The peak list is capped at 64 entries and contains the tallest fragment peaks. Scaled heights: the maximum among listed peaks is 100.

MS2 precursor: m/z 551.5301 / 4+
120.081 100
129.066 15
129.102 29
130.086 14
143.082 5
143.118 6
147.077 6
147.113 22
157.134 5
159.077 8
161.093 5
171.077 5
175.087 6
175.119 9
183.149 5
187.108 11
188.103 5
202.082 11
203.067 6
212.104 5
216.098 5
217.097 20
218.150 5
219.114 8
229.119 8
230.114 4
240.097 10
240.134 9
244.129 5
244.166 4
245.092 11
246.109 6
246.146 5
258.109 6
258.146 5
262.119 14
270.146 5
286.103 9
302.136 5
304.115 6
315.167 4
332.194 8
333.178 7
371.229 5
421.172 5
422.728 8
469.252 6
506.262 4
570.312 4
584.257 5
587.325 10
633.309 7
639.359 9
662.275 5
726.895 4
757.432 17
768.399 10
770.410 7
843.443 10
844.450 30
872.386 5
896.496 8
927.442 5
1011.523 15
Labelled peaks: 120.081 (F immonium), 129.102 (y1-H2O), 130.086 (y1-NH3), 147.113 (y1), 159.077 (internal SA), 187.108 (internal VS), 188.103 (internal NT-CO), 203.067 (internal SD), 216.098 (internal NT), 218.150 (y2), 240.134 (internal EK-H2O), 244.129 (internal KN(deam)), 245.092 (b2-NH3), 258.146 (internal EK), 262.119 (b2), 286.103 (internal TSD-H2O), 302.136 (internal SDV), 304.115 (internal TSD), 315.167 (y3-NH3), 332.194 (y3), 371.229 (internal IEK), 469.252 (y4), 506.262 (y9(2+)), 570.312 (y10(2+)), 639.359 (y6), 726.895 (y13(2+)), 768.399 (y7), 770.410 (y14(2+)), 896.496 (y8), 1011.523 (y9)
Plausible peptides:
#1 FNTSDVSAIEKN(deam)KEGLHNAK - 99%
Mods: deamidation on N12
Elemental formula: C94H151N27O34
Error: -0.2 ppm
Explained intensity: 57%
Source protein: Hexokinase-1 (HK1, P19367)
Protein's organism: Homo sapiens
Precursor neutral mass: 2202.091 Da
Residues the ladder does not order: F1-N2, T3-V6, A8-E10, G15-L16

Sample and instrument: Sample origin: Homo sapiens. Recorded for this sample: clinical group: histologically normal; time: adult; material: frontal cortex; extract: SDS-PAGE gel protein fractionation; method: gel fractionation, LTQ Orbitrap Elite; fraction: 08. The proteins had been digested by trypsin. MS2 fragmentation method: HCD.